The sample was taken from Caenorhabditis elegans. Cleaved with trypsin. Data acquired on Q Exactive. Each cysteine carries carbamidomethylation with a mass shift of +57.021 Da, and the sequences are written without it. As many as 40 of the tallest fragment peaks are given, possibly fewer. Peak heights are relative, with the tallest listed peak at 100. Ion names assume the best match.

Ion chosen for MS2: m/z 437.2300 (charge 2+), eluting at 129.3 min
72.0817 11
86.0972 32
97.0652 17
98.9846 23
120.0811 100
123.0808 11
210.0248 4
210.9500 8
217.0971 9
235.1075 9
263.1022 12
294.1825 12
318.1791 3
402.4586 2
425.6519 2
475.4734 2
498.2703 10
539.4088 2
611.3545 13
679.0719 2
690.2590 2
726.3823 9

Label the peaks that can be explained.
294.1825 y2 +FK | 498.2703 y4 +GF | 611.3545 y5 +L | 726.3823 y6 +D | 263.1022 b2 +FD | 235.1075 a2 | 318.1791 LGF internal | 86.0972 imm(L/I) | 120.0811 imm(F)

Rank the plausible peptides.
FDLGFFK
Probability: 0.99

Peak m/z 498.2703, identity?
m/z 498.2703 is assigned as y4, that is, the last 4 residues (GFFK), charge 1+.